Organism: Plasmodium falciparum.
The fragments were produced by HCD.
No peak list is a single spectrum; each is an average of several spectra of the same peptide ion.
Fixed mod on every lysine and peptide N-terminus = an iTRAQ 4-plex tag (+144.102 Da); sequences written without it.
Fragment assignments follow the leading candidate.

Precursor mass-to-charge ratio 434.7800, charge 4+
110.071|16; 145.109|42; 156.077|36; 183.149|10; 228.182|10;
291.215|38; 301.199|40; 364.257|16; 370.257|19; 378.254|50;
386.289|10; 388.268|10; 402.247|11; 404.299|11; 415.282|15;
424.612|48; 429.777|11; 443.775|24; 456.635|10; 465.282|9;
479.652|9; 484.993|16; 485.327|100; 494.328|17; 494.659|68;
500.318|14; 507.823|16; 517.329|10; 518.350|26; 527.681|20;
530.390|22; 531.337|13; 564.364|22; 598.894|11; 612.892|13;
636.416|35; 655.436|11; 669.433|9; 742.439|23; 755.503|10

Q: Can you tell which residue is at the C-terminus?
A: Histidine, H.

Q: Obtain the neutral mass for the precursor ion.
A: 1735.091 Da = 4 × (m/z − 1.00728).

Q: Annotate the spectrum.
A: 494.659 (b(9) 3+), 378.254 (b(4) 2+), 424.612 (b(7) 3+), 145.109 (whole tag), 156.077 (y(1)), 636.416 (b(7) 2+), 443.775 (b(5) 2+), 742.439 (internal PQMLK), 530.390 (b(2)), 527.681 (b(10) 3+), 110.071 (immonium H), 500.318 (b(6) 2+), 517.329 (internal MLK), 755.503 (b(4)), 465.282 (y(4))

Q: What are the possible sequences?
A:
- IKPQMLKPIVH (near certain)

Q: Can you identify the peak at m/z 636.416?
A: Peak at m/z 636.416, assigned b(7) 2+: the first 7 residues (IKPQMLK), charge 2+.

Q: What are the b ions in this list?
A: b2, b4, b5, b6, b7, b9 and b10.

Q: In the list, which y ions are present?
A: y1 and y4.